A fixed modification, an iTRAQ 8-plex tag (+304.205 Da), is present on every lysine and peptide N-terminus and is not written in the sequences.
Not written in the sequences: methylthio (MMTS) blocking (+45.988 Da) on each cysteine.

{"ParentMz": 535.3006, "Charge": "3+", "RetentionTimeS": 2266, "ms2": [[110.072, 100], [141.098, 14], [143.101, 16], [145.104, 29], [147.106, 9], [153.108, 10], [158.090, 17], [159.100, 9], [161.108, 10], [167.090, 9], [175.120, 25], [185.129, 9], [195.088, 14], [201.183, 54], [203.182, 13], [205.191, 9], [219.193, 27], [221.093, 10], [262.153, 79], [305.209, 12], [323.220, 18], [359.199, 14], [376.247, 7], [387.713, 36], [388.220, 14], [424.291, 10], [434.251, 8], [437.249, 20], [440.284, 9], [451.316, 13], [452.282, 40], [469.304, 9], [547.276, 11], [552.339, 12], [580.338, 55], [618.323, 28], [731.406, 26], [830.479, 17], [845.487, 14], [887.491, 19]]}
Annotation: y1 (175.120), y2 (262.153), y5 (547.276), y6 (618.323), y7 (731.406), y8 (830.479), y9 (887.491), b1 (452.282), b2 (580.338), b3++ (359.199), b4++ (387.713), b5++ (437.249), y1-NH3 (158.090), a1 (424.291), a2 (552.339), int. IA (185.129), int. HG (195.088), imm(H) (110.072)
First choice: FQHGVIAAVDSR - almost certain
Chemical formula: C64[13C]7H114N21[15N]O20
Backbone bonds with an ion: 9 of 11
Protein match: Proteasome subunit beta type-8 (PSMB8, P28062)
Species: Homo sapiens
Precursor neutral mass: 1602.880 Da

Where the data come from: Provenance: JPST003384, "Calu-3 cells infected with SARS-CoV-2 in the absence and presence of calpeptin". Sample origin: Homo sapiens. Proteins were digested with trypsin. Acquired on TripleTOF 5600.